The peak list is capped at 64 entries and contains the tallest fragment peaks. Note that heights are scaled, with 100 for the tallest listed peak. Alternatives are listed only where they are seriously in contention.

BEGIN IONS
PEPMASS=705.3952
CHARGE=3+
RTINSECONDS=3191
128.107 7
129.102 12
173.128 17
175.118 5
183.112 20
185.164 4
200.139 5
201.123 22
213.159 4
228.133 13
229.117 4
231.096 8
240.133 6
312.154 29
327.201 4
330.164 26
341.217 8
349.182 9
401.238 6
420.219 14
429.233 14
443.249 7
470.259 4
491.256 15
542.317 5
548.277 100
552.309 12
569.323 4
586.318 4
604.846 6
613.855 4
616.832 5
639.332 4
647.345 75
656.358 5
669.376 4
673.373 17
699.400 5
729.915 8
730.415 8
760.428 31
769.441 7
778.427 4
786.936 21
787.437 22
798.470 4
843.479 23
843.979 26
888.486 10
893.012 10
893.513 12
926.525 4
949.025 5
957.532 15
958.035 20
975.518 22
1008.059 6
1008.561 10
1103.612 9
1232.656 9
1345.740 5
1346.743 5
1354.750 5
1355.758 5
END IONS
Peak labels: {"y1": 175.118, "y3": 349.182, "y4": 420.219, "y5": 491.256, "y6": 548.277, "y7": 647.345, "y8": 760.428, "y9": 888.486, "y10": 975.518, "y11": 1103.612, "y11 2+": 552.309, "y12": 1232.656, "y12 2+": 616.832, "y13": 1345.740, "y13 2+": 673.373, "y14 2+": 729.915, "y15 2+": 786.936, "y16 2+": 843.479, "y17 2+": 893.012, "y18 2+": 957.532, "y19 2+": 1008.059, "b2": 201.123, "b3": 330.164, "b4": 429.233, "b5": 542.317, "b6": 656.358, "b7": 769.441, "b11 2+": 613.855, "b12": 1354.750, "y15-NH3 2+": 778.427, "y18-NH3 2+": 949.025, "b2-H2O": 183.112, "b3-H2O": 312.154, "b6-NH3": 639.332, "b11-H2O 2+": 604.846, "a2": 173.128, "a4": 401.238, "int VL-CO": 185.164, "int LN-CO": 200.139, "int VL": 213.159, "int LN": 228.133, "int EV": 229.117, "int TE": 231.096, "int VLN": 327.201, "int LNI": 341.217, "int TEVL": 443.249, "int NILE": 470.259, "y14 2+ 13C": 730.415, "y15 2+ 13C": 787.437, "y16 2+ 13C": 843.979, "y17 2+ 13C": 893.513, "y18 2+ 13C": 958.035, "y19 2+ 13C": 1008.561, "y13 13C": 1346.743, "b12 13C": 1355.758}
Peptide call: VTEVLNILEKSQIVGAASSR
Estimated probability: 0.99
Modifications: none | Monoisotopic mass: 2113.1743 Da | Mass error: -5.0 ppm | Protein: Ly6/PLAUR domain-containing protein 4 (LYPD4, Q6UWN0) | Organism: Homo sapiens

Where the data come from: The sample was prepared from Homo sapiens. The digestion used trypsin. Precursor fragmentation: HCD.